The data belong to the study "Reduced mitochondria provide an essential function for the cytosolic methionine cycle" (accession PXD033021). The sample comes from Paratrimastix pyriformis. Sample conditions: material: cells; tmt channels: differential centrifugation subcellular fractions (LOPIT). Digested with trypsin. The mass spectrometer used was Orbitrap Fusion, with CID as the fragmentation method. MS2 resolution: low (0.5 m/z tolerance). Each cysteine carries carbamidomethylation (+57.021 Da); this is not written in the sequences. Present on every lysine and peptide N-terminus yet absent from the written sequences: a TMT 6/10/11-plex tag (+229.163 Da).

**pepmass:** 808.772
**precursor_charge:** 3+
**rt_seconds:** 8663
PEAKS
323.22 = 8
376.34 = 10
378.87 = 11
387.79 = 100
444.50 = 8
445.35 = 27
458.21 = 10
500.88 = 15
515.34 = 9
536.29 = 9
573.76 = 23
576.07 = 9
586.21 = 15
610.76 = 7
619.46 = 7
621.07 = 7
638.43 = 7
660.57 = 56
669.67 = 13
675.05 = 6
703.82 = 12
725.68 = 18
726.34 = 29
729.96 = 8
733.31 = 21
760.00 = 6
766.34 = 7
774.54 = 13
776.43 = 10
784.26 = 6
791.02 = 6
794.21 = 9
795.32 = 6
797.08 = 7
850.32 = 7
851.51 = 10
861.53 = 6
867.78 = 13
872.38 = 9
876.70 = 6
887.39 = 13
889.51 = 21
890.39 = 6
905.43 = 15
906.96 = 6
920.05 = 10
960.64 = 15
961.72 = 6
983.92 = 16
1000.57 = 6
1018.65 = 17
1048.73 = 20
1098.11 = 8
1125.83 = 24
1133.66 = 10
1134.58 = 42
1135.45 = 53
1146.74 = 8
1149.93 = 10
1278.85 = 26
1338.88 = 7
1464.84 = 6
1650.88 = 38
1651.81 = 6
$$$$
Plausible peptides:
- VEGAFATIMEWAN[+0.9840]EIKR	99%
Molecular formula: C104[13C]8H176N24[15N]2O31S; Calculated mass: 2423.2925 Da; Bond coverage: 13 of 16; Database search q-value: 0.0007; Protein: Pyruvate, phosphate dikinase (PPDK, A0SNX6); Location: 512-528; Organism: Paratrimastix pyriformis; Observed mass: 2423.294 Da
Marked peaks: y3 2+ at 323.22, y4 2+ at 387.79, y5 2+ at 445.35, b2 at 458.21, b8-H2O 2+ at 500.88, b3 at 515.34, y7 2+ at 573.76, b4 at 586.21, y8 2+ at 638.43, y9 2+ at 703.82, b5 or b11 2+ at 733.31, y4 at 774.54, a6 at 776.43, b7-H2O at 887.39, y5 at 889.51, b7 at 905.43, y13 2+ at 920.05, y6 at 960.64, y6 isotope at 961.72, y15 2+ at 983.92, b8-H2O at 1000.57, b8 at 1018.65, y16 2+ at 1048.73, b16 2+ at 1125.83, y7 at 1146.74, b10 at 1278.85, b11 at 1464.84, b13 at 1650.88, b13 isotope at 1651.81